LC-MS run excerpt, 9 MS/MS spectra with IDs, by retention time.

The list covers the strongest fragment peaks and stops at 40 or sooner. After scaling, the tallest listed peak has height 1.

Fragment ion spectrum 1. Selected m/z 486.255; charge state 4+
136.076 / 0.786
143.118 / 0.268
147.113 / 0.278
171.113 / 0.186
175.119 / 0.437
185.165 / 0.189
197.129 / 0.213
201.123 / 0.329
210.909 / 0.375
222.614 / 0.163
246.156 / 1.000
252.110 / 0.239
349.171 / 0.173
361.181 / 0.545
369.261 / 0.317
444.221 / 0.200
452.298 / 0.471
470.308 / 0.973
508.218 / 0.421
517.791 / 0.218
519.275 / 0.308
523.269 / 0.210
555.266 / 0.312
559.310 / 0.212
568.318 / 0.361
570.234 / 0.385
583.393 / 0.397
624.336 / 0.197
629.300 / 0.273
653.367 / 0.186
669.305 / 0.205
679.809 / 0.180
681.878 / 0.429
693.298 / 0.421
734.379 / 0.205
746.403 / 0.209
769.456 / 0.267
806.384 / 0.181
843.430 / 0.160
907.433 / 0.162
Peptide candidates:
1) RVLTLADQHTIGGAM(ox)DAR with an M+1 precursor (prob. 99%)
Fragment matches: 143.118: internal-IG-CO, 171.113: internal-IG, 175.119: y1, 246.156: y2, 361.181: y3, 369.261: b3, 444.221: y4-CH4SO, 452.298: b4-H2O, 470.308: b4, 508.218: y4, 517.791: b9++, 559.310: b10-H2O++, 568.318: b10++, 583.393: b5, 629.300: y7-CH4SO, 653.367: b12++, 679.809: y13++, 681.878: b13++, 693.298: y7, 769.456: b7, 806.384: y8, 843.430: y9-CH4SO, 907.433: y9

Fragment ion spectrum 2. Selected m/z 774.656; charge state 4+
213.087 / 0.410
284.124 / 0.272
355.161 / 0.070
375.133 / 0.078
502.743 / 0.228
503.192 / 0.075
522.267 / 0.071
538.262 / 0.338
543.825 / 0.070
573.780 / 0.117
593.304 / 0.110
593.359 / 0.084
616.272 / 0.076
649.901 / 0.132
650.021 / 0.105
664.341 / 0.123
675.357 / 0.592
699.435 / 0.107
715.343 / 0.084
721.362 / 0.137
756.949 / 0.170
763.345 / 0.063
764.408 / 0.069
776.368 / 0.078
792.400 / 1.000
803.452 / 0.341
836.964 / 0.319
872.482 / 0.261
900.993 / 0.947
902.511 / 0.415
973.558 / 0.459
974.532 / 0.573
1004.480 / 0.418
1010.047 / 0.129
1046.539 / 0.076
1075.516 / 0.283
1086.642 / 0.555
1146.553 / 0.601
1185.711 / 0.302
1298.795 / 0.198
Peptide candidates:
1) DLGVHAAGAPDAAFGAC(cam)DVLVLAVKPQQFR with an M+2 precursor (prob. 99%)
Fragment matches: 213.087: internal-PD, 284.124: internal-APD, 355.161: internal-APDA, 375.133: internal-C(cam)DV, 502.743: b11++, 522.267: b5, 538.262: b12++, 543.825: y9++, 573.780: b13++, 593.304: b6, 593.359: y10++, 649.901: y11++, 650.021: y17+++, 664.341: b7, 675.357: y5, 699.435: y12++, 721.362: b8, 756.949: y13++, 764.408: a9, 792.400: b9, 803.452: y6, 836.964: y14++, 872.482: y15++, 900.993: y16++, 973.558: y8, 974.532: y17++, 1004.480: b11, 1010.047: y18++, 1075.516: b12, 1086.642: y9, 1146.553: b13, 1185.711: y10, 1298.795: y11

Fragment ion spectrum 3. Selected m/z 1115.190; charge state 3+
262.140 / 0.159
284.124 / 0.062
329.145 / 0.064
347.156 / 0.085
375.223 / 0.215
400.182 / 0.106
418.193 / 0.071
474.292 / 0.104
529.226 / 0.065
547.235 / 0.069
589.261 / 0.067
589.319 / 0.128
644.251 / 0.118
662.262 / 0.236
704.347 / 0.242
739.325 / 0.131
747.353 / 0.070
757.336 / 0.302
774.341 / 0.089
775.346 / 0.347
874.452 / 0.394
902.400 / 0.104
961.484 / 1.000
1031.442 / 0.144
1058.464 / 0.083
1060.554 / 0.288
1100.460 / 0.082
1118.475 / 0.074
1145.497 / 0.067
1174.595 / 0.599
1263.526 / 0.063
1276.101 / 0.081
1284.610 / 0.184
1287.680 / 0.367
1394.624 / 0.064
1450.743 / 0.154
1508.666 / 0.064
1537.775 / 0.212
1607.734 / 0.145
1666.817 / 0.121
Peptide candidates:
1) SSATAEDLPDASFAGQQESYLNVSGIDDVLDK with an M+1 precursor (prob. 99%)
Fragment matches: 262.140: y2, 284.124: internal-PDA, 329.145: b4-H2O, 347.156: b4, 375.223: y3, 400.182: b5-H2O, 418.193: b5, 474.292: y4, 529.226: b6-H2O, 547.235: b6, 589.261: internal-PDASFA, 589.319: y5, 644.251: b7-H2O, 662.262: b7, 704.347: y6, 747.353: a8, 757.336: b8-H2O, 775.346: b8, 874.452: y8, 961.484: y9, 1058.464: b11, 1060.554: y10, 1145.497: b12, 1174.595: y11, 1276.101: y24-NH3++, 1284.610: y24++, 1287.680: y12, 1450.743: y13, 1537.775: y14, 1666.817: y15

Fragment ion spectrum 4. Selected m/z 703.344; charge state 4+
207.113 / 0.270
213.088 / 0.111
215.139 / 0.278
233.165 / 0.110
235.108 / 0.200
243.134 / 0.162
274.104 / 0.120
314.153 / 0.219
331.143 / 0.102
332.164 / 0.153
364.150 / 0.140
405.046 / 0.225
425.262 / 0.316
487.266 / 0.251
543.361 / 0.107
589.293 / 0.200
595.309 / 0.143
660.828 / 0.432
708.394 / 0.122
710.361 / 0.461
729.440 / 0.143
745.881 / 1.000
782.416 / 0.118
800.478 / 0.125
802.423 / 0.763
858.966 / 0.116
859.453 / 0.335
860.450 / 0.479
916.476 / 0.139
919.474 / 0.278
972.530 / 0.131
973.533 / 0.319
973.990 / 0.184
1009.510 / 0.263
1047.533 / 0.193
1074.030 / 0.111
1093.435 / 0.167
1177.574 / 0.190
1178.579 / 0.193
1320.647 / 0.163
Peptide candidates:
1) GESFELEADDLLAVC(cam)IQHEIDHLR with an M+1 precursor (prob. 99%)
Fragment matches: 207.113: internal-SF-CO, 215.139: internal-EL-CO, 235.108: internal-SF, 243.134: internal-EL, 274.104: b3, 331.143: internal-AVC(cam), 364.150: internal-ESF, 425.262: y3, 660.828: y10++, 710.361: y11++, 745.881: y12++, 782.416: y6, 802.423: y13++, 858.966: y14++, 916.476: y15++, 919.474: y7, 973.990: y16++, 1009.510: y17++, 1047.533: y8, 1074.030: y18++, 1093.435: b10, 1320.647: y10

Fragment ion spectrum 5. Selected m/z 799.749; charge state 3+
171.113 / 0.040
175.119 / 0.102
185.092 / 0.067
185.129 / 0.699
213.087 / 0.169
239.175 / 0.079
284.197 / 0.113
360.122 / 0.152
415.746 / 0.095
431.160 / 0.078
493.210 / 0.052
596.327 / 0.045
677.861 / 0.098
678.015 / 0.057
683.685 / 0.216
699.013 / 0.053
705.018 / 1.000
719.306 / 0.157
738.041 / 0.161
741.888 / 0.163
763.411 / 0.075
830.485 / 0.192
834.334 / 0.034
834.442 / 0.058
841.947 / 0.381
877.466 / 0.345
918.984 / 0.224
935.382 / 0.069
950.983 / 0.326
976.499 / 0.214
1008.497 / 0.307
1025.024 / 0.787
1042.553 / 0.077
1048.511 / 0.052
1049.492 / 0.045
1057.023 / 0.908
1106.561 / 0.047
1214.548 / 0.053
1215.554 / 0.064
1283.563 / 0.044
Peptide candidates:
1) LAVPDM(ox)ASLQYVFDAVSEIRR with an M+1 precursor (prob. 99%)
Fragment matches: 171.113: internal-AV, 175.119: y1, 185.092: internal-PD-CO, 185.129: b2, 213.087: internal-PD, 284.197: b3, 360.122: internal-PDM(ox), 415.746: y7++, 431.160: internal-PDM(ox)A, 596.327: y10++, 677.861: y11++, 705.018: y18+++, 738.041: y19+++, 741.888: y12++, 830.485: y7, 841.947: y14++, 877.466: y15++, 918.984: y16-CH4SO++, 950.983: y16++, 976.499: y17-CH4SO++, 1008.497: y17++, 1025.024: y18-CH4SO++, 1048.511: y18-NH3++, 1057.023: y18++, 1106.561: y19++

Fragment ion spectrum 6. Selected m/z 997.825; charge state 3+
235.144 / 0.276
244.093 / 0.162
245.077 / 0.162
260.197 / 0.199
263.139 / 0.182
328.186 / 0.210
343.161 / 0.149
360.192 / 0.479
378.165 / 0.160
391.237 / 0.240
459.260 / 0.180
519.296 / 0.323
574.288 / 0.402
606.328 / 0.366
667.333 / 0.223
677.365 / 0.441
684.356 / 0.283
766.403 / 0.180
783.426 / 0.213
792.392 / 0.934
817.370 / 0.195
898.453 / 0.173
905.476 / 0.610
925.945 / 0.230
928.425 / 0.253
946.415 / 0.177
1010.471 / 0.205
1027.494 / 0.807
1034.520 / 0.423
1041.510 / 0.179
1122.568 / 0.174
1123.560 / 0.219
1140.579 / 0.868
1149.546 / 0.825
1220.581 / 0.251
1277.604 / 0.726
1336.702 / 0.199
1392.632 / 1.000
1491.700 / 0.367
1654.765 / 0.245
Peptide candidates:
1) VLDLNEVDEIPVYVDGADEIDASGAMIK with an M+1 precursor (prob. 99%)
Fragment matches: 235.144: internal-VY-CO, 244.093: internal-NE, 245.077: internal-DE, 260.197: y2, 263.139: internal-VY, 328.186: b3, 343.161: internal-DLN, 360.192: internal-PVY, 378.165: internal-YVD, 391.237: y3, 459.260: internal-PVYV, 519.296: y5, 574.288: internal-PVYVD, 606.328: y6, 667.333: b6-NH3, 677.365: y7, 684.356: b6, 766.403: b7-NH3, 783.426: b7, 792.392: y8, 898.453: b8, 905.476: y9, 925.945: y18++, 1010.471: b9-NH3, 1027.494: b9, 1034.520: y10, 1122.568: b10-H2O, 1123.560: b10-NH3, 1140.579: b10, 1149.546: y11, 1220.581: y12, 1277.604: y13, 1336.702: b12, 1392.632: y14, 1491.700: y15, 1654.765: y16

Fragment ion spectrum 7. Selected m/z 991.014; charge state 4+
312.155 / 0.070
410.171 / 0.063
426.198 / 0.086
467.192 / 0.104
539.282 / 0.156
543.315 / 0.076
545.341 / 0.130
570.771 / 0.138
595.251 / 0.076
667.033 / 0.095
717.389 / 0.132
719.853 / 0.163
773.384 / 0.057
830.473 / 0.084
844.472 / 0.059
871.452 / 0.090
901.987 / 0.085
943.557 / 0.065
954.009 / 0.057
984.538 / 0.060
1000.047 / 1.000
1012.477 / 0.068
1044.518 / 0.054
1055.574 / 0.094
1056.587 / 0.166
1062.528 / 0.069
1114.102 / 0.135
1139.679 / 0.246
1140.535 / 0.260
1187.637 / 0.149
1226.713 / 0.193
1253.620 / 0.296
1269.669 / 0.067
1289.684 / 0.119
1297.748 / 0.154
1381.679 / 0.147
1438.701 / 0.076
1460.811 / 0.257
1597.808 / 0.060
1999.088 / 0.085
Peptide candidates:
1) VLTM(ox)DLHADQIQGFFDIPVDNIYASPVLLGDLREK with an M+2 precursor (prob. 99%)
Fragment matches: 312.155: internal-PVD, 410.171: internal-FFD, 426.198: internal-PVDN, 467.192: internal-GFFD, 539.282: internal-PVDNI, 545.341: y4, 570.771: b10++, 667.033: y18+++, 717.389: y6, 719.853: b13++, 830.473: y7, 844.472: y15++, 901.987: y16++, 943.557: y8, 1000.047: y18++, 1012.477: b9, 1056.587: y19++, 1114.102: y20++, 1139.679: y10, 1140.535: b10, 1187.637: y21++, 1226.713: y11, 1253.620: b11, 1289.684: y23++, 1297.748: y12, 1381.679: b12, 1438.701: b13, 1460.811: y13, 1999.088: y18

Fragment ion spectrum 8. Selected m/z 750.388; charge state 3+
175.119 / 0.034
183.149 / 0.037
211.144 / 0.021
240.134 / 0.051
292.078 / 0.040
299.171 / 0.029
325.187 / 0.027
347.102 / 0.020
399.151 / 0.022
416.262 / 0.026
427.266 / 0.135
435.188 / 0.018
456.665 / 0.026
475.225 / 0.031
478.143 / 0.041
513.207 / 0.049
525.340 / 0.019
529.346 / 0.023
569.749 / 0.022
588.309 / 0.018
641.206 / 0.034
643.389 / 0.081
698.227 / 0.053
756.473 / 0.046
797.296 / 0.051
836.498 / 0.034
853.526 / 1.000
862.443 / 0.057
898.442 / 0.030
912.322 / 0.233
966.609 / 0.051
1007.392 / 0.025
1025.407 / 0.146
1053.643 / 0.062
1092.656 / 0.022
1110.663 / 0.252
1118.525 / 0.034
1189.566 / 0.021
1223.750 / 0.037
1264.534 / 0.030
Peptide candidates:
1) MC(cam)ADYGVDLLGSLPLNLQIR with an M+1 precursor (prob. 99%)
Fragment matches: 175.119: y1, 183.149: internal-LP-CO, 211.144: internal-LP, 292.078: b2, 325.187: internal-PLN, 347.102: internal-C(cam)AD, 416.262: y3, 427.266: y7++, 435.188: internal-DYGV, 478.143: b4, 529.346: y4, 641.206: b5, 643.389: y5, 698.227: b6, 756.473: y6, 797.296: b7, 836.498: y7-NH3, 853.526: y7, 912.322: b8, 966.609: y8, 1007.392: b9-H2O, 1025.407: b9, 1053.643: y9, 1092.656: y10-H2O, 1110.663: y10, 1223.750: y11, 1264.534: b12-H2O

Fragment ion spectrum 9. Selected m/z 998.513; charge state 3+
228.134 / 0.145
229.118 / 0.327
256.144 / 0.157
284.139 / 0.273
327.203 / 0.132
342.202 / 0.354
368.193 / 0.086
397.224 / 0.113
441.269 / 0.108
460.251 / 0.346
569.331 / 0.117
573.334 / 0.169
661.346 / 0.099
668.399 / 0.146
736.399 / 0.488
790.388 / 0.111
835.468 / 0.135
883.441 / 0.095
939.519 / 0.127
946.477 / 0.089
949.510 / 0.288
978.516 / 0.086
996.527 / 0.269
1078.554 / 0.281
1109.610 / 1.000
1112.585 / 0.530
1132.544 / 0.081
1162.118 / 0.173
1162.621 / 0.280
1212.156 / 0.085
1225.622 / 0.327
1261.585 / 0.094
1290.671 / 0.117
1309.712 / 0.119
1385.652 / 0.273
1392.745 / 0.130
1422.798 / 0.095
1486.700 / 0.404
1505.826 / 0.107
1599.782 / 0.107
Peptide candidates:
1) AVVFQNHSLLPWLTC(cam)FENVYLGVER with an M+2 precursor (prob. 99%)
Fragment matches: 229.118: internal-VE, 256.144: internal-PW-CO, 284.139: internal-PW, 397.224: internal-LPW, 460.251: y4, 573.334: y5, 736.399: y6, 835.468: y7, 883.441: b8, 949.510: y8, 978.516: b9-H2O, 996.527: b9, 1078.554: y9, 1109.610: b10, 1225.622: y10, 1385.652: y11, 1392.745: b12, 1486.700: y12, 1505.826: b13, 1599.782: y13

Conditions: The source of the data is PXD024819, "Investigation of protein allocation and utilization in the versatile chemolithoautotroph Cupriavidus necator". The material is from Cupriavidus necator H16. Sample details: strain: H16 (DSM 428); genome: GCA_000009285.2; material: whole cells; setting: chemostat steady state; medium: minimal medium, ammonium limitation (fructose carbon source); dilution rate: 0.25 per hour. Cleaved with trypsin. Tandem mass spectra were obtained on Q Exactive HF by means of HCD fragmentation.